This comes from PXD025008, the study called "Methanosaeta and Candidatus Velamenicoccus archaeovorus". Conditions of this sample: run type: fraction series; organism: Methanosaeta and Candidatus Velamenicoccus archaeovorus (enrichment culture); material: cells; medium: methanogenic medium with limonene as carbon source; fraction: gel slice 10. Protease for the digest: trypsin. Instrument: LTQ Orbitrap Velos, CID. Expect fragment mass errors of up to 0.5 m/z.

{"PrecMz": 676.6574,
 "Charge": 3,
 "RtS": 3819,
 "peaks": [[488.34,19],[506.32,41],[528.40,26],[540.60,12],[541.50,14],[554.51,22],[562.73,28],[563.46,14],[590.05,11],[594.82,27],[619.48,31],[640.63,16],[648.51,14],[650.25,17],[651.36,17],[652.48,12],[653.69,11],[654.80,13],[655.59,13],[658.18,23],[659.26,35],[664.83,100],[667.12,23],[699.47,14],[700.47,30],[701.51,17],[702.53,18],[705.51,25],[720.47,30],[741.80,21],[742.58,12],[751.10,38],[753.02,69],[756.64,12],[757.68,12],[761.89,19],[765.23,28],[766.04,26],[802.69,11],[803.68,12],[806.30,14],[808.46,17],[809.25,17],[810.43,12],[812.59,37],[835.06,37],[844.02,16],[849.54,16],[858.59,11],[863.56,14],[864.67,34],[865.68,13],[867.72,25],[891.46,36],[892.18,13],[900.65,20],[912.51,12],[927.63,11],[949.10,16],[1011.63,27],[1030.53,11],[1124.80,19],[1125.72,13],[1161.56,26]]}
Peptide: IDIGETTQDGMFTLTETR [99%]
Modified residues: none | Chemical formula: C85H138N22O33S | Theoretical neutral mass: 2026.9517 Da | Error: -0.7 ppm | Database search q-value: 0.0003 | Neutral mass: 2026.950 Da
Identified fragments:
y4-H2O 488.34
y4 506.32
b5 or y9 2+ 528.40
y5 619.48
b12 2+ 654.80
y12 2+ 700.47
b13 2+ 705.51
y6 720.47
y13 2+ 751.10
b14-H2O 2+ 753.02
b14 2+ 761.89
b15 2+ 812.59
y15 2+ 844.02
y7-H2O 849.54
b8 858.59
y16 2+ 900.65
b17 2+ 927.63
b10 1030.53
b11 1161.56